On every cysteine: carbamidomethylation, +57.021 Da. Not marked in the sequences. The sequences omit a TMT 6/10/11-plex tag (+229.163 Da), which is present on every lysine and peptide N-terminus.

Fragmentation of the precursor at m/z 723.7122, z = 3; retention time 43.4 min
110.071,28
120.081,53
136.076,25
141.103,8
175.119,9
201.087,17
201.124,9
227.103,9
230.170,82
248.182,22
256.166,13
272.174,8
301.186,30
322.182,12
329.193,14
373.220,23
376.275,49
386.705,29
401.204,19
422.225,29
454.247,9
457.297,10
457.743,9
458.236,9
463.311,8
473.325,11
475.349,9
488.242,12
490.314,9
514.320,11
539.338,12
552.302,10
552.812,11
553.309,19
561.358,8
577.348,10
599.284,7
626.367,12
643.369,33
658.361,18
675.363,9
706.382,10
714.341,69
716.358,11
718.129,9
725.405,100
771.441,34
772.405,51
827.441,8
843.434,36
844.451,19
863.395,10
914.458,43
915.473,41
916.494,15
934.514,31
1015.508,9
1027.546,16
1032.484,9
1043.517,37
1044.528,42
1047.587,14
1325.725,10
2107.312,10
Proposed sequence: GGLGEEAAEVLSIPEDTPR
Confidence: confident, 99%
Monoisotopic mass: 2168.1164 Da | Explained intensity: 36% | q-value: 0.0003 | From protein: Receptor-type tyrosine-protein phosphatase S (PTPRS, Q13332) | Location: 911-929 | Measured neutral mass: 2168.115 Da | Order taken from the database: G1-L3, A8-E9, P14-E15
Peak annotations: y1 at 175.119, y2 at 272.174, y3 at 373.220, y4 at 488.242, y6 at 714.341, y7 at 827.441, y8 at 914.458, y9 at 1027.546, b3 at 457.297, b4 at 514.320, b5 at 643.369, b6 at 772.405, b7 at 843.434, b9 at 1043.517, y5-H2O at 599.284, tag ion at 230.170, b9 M+1 at 1044.528

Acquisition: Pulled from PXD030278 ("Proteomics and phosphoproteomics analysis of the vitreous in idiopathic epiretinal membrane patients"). The sample under study is from Homo sapiens. Experimental condition: material: vitreous humor. The digest was prepared with trypsin. Fragmentation: HCD; instrument: Orbitrap Exploris 480.